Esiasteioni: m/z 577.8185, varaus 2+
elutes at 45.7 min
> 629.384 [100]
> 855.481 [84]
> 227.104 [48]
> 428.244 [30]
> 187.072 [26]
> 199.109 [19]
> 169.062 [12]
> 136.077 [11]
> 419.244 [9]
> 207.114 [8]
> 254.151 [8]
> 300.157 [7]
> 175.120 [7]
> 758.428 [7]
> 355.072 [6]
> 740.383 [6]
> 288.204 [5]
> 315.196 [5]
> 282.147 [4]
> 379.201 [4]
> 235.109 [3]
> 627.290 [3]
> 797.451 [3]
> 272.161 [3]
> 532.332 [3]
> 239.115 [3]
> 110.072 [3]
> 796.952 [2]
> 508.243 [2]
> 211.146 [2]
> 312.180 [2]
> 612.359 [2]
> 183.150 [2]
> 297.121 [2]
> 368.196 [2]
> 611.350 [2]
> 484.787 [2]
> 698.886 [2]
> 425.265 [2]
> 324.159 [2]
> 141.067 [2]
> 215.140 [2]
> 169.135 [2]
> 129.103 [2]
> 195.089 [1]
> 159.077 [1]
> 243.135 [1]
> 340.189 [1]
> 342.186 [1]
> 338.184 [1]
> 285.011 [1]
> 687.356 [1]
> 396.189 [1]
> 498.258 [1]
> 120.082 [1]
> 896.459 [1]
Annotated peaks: 175.120 y1, 288.204 y2, 419.244 y3, 532.332 y4, 629.384 y5, 315.196 y5^2, 758.428 y6, 855.481 y7, 428.244 y7^2, 484.787 y8^2, 187.072 b2, 300.157 b3, 612.359 y5-17, 169.062 b2-18, 282.147 b3-18, 379.201 b4-18, 508.243 b5-18, 159.077 a2, 272.161 a3, 183.150 internal LP-28, 199.109 internal PE-28, 211.146 internal LP, 227.104 internal PE, 324.159 internal PEP, 340.189 internal LPE, 342.186 internal PLM
Proposed sequence: EGLPEPLMLR (confidence 0.99)
PTMs: none
Precursor mass error: +5.1 ppm
Source protein: HLA class I histocompatibility antigen, alpha chain G (HLA-G, P17693)
Location: 288-297
Organism: Homo sapiens
Neutral mass: 1153.622 Da
Order taken from the database: E1-G2

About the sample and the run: Species: Homo sapiens. The experiment used HCD for fragmentation.